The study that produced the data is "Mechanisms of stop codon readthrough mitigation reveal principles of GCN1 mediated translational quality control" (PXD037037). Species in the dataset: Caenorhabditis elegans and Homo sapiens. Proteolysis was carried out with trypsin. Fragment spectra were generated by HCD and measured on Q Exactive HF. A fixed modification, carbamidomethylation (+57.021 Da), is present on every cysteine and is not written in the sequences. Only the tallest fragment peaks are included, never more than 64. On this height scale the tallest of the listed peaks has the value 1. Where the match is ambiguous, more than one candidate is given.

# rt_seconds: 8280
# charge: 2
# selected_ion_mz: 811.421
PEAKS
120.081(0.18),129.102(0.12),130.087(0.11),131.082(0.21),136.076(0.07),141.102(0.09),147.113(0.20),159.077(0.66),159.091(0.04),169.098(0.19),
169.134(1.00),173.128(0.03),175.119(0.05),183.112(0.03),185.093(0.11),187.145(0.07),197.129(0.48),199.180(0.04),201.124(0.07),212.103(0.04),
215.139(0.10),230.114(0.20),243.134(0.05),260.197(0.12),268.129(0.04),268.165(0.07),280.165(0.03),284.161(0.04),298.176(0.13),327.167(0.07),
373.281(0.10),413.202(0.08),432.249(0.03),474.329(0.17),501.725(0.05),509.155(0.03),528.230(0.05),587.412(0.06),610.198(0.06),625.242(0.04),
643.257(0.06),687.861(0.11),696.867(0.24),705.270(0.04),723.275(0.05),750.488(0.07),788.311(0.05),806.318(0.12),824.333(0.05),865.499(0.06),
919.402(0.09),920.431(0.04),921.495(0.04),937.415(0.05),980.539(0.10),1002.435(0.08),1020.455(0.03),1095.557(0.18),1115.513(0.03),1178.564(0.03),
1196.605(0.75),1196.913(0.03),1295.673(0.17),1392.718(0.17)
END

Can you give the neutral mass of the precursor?
1620.827 Da, the result of (m/z minus 1.00728) times 2.

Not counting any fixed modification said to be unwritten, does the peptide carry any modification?
No modifications to list.

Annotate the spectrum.
y1-H2O	129.102
y1-NH3	130.087
a2	131.082
immonium Y	136.076
int(AP-CO)	141.102
y1	147.113
b2	159.077
int(AP)	169.098
int(PV-CO)	169.134
int(VT-CO)	173.128
int(VT-H2O)	183.112
int(LT-CO)	187.145
int(PV)	197.129
int(VT)	201.124
b3-H2O	212.103
int(LT)	215.139
b3	230.114
y2	260.197
int(APV)	268.165
int(PVT-H2O)	280.165
int(PVT)	298.176
b4	327.167
y3	373.281
int(PVTD)	413.202
y4	474.329
int(DDDY)	509.155
int(PVTDD)	528.230
y5	587.412
int(PVTDDD)	643.257
y12-H2O(2+)	687.861
y12(2+)	696.867
y7	865.499
y8	980.539
y9	1095.557
y10	1196.605
y11	1295.673
y12	1392.718

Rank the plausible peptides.
1. SAAPVTDDDYLTLLK | 0.99

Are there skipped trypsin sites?
None.